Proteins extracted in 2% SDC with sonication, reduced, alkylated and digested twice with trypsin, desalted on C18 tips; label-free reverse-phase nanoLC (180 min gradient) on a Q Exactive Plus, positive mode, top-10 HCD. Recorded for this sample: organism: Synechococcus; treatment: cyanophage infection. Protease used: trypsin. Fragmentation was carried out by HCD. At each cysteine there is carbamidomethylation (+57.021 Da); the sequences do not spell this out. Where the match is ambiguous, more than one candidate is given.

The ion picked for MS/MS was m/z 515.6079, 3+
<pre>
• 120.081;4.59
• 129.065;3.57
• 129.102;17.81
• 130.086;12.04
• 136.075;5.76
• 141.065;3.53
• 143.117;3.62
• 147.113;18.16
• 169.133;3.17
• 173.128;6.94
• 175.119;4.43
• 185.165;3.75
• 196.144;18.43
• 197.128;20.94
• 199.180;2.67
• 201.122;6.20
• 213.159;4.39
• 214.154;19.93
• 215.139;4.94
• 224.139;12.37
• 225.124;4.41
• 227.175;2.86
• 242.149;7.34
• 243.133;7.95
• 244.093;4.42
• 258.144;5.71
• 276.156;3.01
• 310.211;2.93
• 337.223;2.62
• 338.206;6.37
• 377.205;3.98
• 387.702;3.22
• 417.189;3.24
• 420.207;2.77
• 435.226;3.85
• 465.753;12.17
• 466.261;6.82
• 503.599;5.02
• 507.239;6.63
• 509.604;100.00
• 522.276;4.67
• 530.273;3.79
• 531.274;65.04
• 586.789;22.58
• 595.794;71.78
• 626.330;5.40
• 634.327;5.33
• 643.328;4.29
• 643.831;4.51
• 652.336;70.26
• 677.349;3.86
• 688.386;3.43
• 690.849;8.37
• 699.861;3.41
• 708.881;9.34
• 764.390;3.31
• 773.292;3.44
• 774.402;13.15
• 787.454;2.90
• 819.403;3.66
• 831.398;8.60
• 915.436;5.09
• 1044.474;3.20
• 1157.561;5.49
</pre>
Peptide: QLLEMRPGLSGSEK (99%)
Elemental formula: C65H113N19O22S; Calculated mass: 1543.8028 Da; Mass error: -0.6 ppm; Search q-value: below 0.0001; Measured neutral mass: 1543.802 Da; Stretches of unproven order: G8-L9, G11-S12
Ions assigned:
<pre>
• 120.081;4.59 (?)
• 129.065;3.57 (?)
• 129.102;17.81 (y1-H2O)
• 130.086;12.04 (y1-NH3)
• 136.075;5.76 (?)
• 141.065;3.53 (?)
• 143.117;3.62 (?)
• 147.113;18.16 (y1)
• 169.133;3.17 (?)
• 173.128;6.94 (internal-LS-CO)
• 175.119;4.43 (?)
• 185.165;3.75 (?)
• 196.144;18.43 (?)
• 197.128;20.94 (?)
• 199.180;2.67 (internal-LL-CO)
• 201.122;6.20 (internal-LS)
• 213.159;4.39 (?)
• 214.154;19.93 (a2)
• 215.139;4.94 (internal-LE-CO)
• 224.139;12.37 (b2-H2O)
• 225.124;4.41 (b2-NH3)
• 227.175;2.86 (internal-LL)
• 242.149;7.34 (b2)
• 243.133;7.95 (internal-LE)
• 244.093;4.42 (?)
• 258.144;5.71 (y2-H2O)
• 276.156;3.01 (y2)
• 310.211;2.93 (?)
• 337.223;2.62 (b3-H2O)
• 338.206;6.37 (b3-NH3)
• 377.205;3.98 (b6-H2O 2+)
• 387.702;3.22 (y8 2+)
• 417.189;3.24 (internal-EMR)
• 420.207;2.77 (y4)
• 435.226;3.85 (y12 3+)
• 465.753;12.17 (y9 2+)
• 466.261;6.82 (b4-H2O)
• 503.599;5.02 (?)
• 507.239;6.63 (y5)
• 509.604;100.00 (precursor-H2O 3+)
• 522.276;4.67 (y10-H2O 2+)
• 530.273;3.79 (internal-LEMR)
• 531.274;65.04 (y10 2+)
• 586.789;22.58 (y11-H2O 2+)
• 595.794;71.78 (y11 2+)
• 626.330;5.40 (b12-H2O 2+)
• 634.327;5.33 (?)
• 643.328;4.29 (y12-H2O 2+)
• 643.831;4.51 (y12-NH3 2+)
• 652.336;70.26 (y12 2+)
• 677.349;3.86 (y7)
• 688.386;3.43 (?)
• 690.849;8.37 (b13-H2O 2+)
• 699.861;3.41 (b13 2+)
• 708.881;9.34 (y13 2+)
• 764.390;3.31 (?)
• 773.292;3.44 (?)
• 774.402;13.15 (y8)
• 787.454;2.90 (?)
• 819.403;3.66 (?)
• 831.398;8.60 (?)
• 915.436;5.09 (?)
• 1044.474;3.20 (?)
• 1157.561;5.49 (?)
</pre>